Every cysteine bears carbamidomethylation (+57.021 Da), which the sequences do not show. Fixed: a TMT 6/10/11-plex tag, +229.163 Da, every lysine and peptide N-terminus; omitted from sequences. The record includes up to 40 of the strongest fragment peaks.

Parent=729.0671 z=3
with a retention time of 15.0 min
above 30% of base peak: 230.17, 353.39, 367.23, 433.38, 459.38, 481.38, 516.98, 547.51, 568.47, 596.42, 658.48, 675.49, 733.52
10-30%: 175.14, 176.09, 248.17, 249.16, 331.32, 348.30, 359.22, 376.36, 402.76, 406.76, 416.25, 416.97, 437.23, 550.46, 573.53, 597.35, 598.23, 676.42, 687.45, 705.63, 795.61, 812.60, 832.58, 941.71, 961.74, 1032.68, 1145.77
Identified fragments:
y1: 376.36
y2: 433.38
y3: 547.51
y4: 675.49
y5: 812.60
y5^2: 406.76
y6: 941.71
b1: 331.32
b2: 459.38
b3: 596.42
b4: 733.52
b4^2: 367.23
b5: 832.58
b5^2: 416.97
b6: 961.74
b6^2: 481.38
b7: 1032.68
b7^2: 516.98
b8: 1145.77
b8^2: 573.53
b10^2: 687.45
y4-17: 658.48
a3: 568.47
y12^2 or y5-17: 795.61
b3 M+1: 597.35
y4 M+1: 676.42
Peptide call: TQHHVEALVEHQNGK
Assignment confidence: almost certain, 99%
Lower-ranked matches: none in contention
PTMs: only the fixed ones; Calculated monoisotopic mass: 2184.1805 Da; Bond coverage: 14 of 14; Observed mass: 2184.179 Da; Order taken from the database: none

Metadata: The biological source of the sample is Homo sapiens. Protein cleavage by trypsin. The peptide ions were fragmented by HCD; the mass spectrometer was Orbitrap Fusion. Fragments were measured at unit resolution, so match them within 0.5 m/z.